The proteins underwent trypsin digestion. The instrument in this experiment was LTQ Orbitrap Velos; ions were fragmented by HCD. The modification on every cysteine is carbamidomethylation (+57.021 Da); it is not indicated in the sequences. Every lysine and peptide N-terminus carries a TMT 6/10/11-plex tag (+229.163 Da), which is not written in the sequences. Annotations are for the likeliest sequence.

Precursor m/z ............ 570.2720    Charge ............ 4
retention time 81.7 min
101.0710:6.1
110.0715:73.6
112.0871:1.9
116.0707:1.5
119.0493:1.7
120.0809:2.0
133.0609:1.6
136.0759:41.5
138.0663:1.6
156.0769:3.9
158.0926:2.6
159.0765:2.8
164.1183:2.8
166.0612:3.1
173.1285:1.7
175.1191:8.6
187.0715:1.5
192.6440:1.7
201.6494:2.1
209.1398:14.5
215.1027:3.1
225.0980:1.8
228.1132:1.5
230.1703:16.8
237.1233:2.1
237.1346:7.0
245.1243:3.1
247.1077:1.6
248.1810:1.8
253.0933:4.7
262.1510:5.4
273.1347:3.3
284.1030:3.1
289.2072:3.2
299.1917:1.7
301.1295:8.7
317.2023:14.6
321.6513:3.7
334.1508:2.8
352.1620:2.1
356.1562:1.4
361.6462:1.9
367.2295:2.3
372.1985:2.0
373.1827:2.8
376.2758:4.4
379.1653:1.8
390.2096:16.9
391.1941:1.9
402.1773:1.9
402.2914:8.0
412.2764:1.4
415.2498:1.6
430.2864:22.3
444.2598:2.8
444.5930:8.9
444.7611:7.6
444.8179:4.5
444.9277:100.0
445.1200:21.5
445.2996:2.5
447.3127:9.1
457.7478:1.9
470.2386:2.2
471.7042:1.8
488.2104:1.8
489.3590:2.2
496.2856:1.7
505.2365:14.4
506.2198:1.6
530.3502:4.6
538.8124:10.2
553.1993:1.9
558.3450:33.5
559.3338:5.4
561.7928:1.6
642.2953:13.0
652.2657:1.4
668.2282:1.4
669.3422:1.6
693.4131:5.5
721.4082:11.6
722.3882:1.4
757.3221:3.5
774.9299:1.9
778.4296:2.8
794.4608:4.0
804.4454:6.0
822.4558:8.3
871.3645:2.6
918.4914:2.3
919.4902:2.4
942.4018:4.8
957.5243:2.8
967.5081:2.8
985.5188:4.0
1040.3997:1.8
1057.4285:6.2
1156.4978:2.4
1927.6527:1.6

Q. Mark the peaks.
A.
- 175.1191: y1
- 262.1510: y2
- 390.2096: y3
- 505.2365: y4
- 642.2953: y5
- 321.6513: y5(2+)
- 757.3221: y6
- 379.1653: y6(2+)
- 871.3645: y7
- 942.4018: y8
- 471.7042: y8(2+)
- 1057.4285: y9
- 1156.4978: y10
- 317.2023: b1
- 430.2864: b2
- 558.3450: b3
- 721.4082: b4
- 822.4558: b5
- 985.5188: b6
- 561.7928: b7(2+)
- 158.0926: y1-NH3
- 245.1243: y2-NH3
- 372.1985: y3-H2O
- 373.1827: y3-NH3
- 488.2104: y4-NH3
- 1040.3997: y9-NH3
- 412.2764: b2-H2O
- 804.4454: b5-H2O
- 967.5081: b6-H2O
- 289.2072: a1
- 402.2914: a2
- 530.3502: a3
- 693.4131: a4
- 794.4608: a5
- 957.5243: a6
- 159.0765: int DA-CO
- 187.0715: int DA
- 209.1398: int HV-CO
- 215.1027: int VD
- 225.0980: int DH-CO
- 237.1346: int HV
- 253.0933: int DH
- 273.1347: int YH-CO
- 301.1295: int YH
- 352.1620: int HVD
- 402.1773: int TYH
- 101.0710: imm Q
- 110.0715: imm H
- 112.0871: imm R-NH3
- 136.0759: imm Y
- 230.1703: whole tag

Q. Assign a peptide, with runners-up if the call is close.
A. SIQYTYHVDANDHDQSR - high

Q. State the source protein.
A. Semenogelin-1 (SEMG1, P04279), residues 64 to 80.

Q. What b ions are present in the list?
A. b1, b2, b3, b4, b5, b6 and b7.